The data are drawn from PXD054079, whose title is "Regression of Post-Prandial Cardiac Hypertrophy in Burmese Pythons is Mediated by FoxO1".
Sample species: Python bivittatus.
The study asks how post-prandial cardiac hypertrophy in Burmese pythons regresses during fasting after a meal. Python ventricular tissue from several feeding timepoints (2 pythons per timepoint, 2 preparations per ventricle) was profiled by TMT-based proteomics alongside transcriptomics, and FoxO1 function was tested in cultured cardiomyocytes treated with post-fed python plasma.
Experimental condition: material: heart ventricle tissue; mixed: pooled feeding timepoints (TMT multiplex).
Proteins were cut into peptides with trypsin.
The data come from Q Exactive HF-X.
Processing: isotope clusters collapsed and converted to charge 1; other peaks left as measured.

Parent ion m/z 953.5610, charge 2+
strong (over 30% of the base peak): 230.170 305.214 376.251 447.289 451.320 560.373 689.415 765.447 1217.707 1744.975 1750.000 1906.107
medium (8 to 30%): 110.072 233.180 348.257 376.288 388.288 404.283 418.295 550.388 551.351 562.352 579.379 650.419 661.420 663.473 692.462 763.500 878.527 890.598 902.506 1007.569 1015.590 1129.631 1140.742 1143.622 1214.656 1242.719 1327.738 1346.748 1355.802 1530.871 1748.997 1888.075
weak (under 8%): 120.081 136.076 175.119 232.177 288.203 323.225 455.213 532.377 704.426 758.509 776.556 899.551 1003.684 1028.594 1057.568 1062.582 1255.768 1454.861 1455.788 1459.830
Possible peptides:
1. [+304.2071]-AALEPLEDALQK[+304.2071]: 99%
Mass error: +0.3 ppm | Explained intensity: 59% | Bonds covered: 10 of 11 | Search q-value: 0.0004 | Species: Python bivittatus | Precursor neutral mass: 1905.107 Da
Explained peaks:
ion	m/z
y1	451.32
y2	579.38
y3	692.46
y4	763.50
y5	878.53
y6	1007.57
y8	1217.71
y9	1346.75
y10	1459.83
y11	1530.87
b1	376.25
b2	447.29
b3	560.37
b4	689.42
b6	899.55
b7	1028.59
b8	1143.62
b9	1214.66
b10	1327.74
b11	1455.79
y2-17	562.35
a1	348.26
a3	532.38
a4	661.42
prec	1906.11
internal PLED	455.21
cleaved tag	305.21